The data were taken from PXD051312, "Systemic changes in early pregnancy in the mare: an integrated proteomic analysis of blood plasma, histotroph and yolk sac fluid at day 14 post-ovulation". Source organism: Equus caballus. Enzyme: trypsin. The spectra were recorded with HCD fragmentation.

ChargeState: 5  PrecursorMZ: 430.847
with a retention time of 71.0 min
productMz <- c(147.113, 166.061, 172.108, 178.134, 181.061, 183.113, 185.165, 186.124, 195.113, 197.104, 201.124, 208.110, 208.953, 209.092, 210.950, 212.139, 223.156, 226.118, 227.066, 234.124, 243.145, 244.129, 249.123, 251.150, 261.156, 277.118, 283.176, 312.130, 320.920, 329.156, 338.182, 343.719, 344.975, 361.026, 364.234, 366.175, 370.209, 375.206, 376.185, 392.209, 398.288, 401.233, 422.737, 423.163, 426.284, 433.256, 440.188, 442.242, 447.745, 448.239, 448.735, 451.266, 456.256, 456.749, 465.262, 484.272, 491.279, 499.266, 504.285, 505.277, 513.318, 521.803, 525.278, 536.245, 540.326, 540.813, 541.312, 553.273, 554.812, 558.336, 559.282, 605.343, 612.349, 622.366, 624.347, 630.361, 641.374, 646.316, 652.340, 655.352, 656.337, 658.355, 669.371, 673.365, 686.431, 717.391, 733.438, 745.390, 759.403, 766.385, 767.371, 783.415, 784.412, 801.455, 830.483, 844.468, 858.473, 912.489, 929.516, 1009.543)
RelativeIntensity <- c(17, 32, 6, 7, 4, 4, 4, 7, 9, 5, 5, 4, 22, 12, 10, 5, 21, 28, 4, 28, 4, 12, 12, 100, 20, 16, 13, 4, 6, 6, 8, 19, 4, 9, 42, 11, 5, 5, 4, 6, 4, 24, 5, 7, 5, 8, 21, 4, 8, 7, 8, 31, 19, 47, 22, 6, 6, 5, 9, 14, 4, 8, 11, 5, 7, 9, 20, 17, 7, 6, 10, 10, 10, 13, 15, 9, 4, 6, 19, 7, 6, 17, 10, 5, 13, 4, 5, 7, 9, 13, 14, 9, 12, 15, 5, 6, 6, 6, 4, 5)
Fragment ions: y1+ at 147.113 | y2+ at 261.156 | y6+ at 686.431 | y6++ at 343.719 | y7+ at 801.455 | y7++ at 401.233 | y8+ at 929.516 | y8++ at 465.262 | y9++ at 521.803 | b2+ at 251.150 | b3+ at 364.234 | b4+ at 451.266 | b6+ at 605.343 | b7+ at 733.438 | b9+ at 1009.543 | b9++ at 505.277 | b10++ at 554.812 | b10+++ at 370.209 | y2-H2O+ at 243.145 | y2-NH3+ at 244.129 | y8-NH3+ at 912.489 | y8-H2O++ at 456.256 | y8-NH3++ at 456.749 | b4-H2O+ at 433.256 | a2+ at 223.156 | LS-H2O internal at 183.113 | GK internal at 186.124 | LS internal at 201.124 | FE-CO internal at 249.123 | FE internal at 277.118 | PGK internal at 283.176 | DGR internal at 329.156 | HLS internal at 338.182 | FEV internal at 376.185 | GRLV internal at 426.284 | DGRL internal at 442.242 | KFEV internal at 504.285 | PGKFEV internal at 658.355
Peptide matches:
  IHLSPGKFEVLQDGRLVNK (99%)
Calculated monoisotopic mass: 2149.2008 Da; Explained intensity: 51%; Taxon: Equus caballus; Precursor neutral mass: 2149.199 Da; Residues whose order the peaks leave open: I1-H2, P5-G6, F8-E9, G14-V17